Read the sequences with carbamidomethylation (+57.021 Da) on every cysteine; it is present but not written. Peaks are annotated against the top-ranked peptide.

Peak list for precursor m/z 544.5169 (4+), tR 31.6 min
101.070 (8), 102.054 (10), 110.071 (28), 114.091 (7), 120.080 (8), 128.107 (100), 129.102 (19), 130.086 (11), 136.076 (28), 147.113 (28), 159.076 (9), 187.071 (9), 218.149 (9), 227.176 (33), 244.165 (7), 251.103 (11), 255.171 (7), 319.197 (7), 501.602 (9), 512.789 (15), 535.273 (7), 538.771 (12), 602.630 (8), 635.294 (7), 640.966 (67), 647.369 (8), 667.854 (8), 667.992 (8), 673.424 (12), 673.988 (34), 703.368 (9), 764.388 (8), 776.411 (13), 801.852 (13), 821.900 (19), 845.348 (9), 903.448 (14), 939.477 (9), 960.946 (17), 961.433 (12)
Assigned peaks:
* 128.107 = a1
* 640.966 = y16+++
* 673.988 = y17+++
* 227.176 = a2
* 110.071 = imm H
* 136.076 = imm Y
* 147.113 = y1
* 129.102 = y1-H2O
* 821.900 = y14++
* 960.946 = y16++
* 776.411 = y7
* 538.771 = y9++
* 130.086 = y1-NH3
* 102.054 = imm E
* 218.149 = y2
* 159.076 = internal SA
* 939.477 = y8
* 602.630 = y15+++
* 764.388 = y13++
* 647.369 = y6
* 101.070 = imm Q
* 255.171 = b2
* 319.197 = y3
Possible identities:
  [Acetyl]-LVDYDSARHHYESLQTAK	0.99
Mods: acetylation on the N-terminus
Error: -0.3 ppm
Backbone bonds with an ion: 12 of 17
Species: Homo sapiens
Precursor neutral mass: 2174.038 Da
Residues the ladder does not order: S6-H9, S13-Q15

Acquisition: The sample was taken from Homo sapiens. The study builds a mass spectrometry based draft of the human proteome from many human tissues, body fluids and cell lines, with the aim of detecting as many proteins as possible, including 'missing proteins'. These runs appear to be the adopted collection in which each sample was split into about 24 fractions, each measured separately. Peptides were produced with trypsin as the protease. Peptide fragmentation: HCD.